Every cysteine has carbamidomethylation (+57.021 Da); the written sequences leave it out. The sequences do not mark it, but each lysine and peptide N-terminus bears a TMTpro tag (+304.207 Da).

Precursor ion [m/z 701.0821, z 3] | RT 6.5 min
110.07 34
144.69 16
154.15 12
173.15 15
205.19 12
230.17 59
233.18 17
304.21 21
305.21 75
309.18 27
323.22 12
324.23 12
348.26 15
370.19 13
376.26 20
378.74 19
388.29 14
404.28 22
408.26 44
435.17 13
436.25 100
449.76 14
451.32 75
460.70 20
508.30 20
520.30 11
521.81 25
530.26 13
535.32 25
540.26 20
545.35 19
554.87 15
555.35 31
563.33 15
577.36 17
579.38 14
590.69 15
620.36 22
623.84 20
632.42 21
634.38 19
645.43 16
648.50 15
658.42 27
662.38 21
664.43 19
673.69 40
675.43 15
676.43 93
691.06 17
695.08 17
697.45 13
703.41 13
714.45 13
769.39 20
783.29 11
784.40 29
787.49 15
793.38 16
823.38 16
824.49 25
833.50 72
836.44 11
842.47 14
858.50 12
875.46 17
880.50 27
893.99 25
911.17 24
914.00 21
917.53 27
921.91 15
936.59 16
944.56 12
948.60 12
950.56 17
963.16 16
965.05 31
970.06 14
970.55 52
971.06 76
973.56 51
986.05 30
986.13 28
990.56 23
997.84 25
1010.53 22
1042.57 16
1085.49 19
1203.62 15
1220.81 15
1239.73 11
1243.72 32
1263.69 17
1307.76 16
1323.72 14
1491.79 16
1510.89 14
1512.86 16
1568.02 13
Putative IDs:
1. MPEMSIKPQK, probability 99%
Modified residues: only the fixed ones
Elemental formula: C75[13C]21H164N16[15N]6O24S2
Monoisotopic mass: 2100.2257 Da
Precursor mass error: -0.6 ppm
Cleavages seen: 5 of 9
Residues whose order the peaks leave open: P2-I6
Fragment matches:
* 436.25 = b1
* 676.43 = y3
* 305.21 = cleaved tag
* 451.32 = y1
* 833.50 = y9²⁺
* 408.26 = a1
* 658.42 = y3-H2O
* 824.49 = y9-H2O²⁺
* 695.08 = precursor-H2O³⁺
* 554.87 = y4²⁺
* 579.38 = y2

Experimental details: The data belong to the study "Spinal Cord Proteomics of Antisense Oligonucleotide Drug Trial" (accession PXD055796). Sample species: Homo sapiens. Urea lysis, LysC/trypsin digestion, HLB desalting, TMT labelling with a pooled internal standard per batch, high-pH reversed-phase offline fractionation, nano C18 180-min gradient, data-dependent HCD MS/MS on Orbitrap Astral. The sample: run type: fraction series; material: spinal cord tissue; extract: high-pH reversed-phase peptide fraction; fraction: 28. Proteins were cut into peptides with trypsin. Note that the data were acquired on Orbitrap Astral with HCD fragmentation.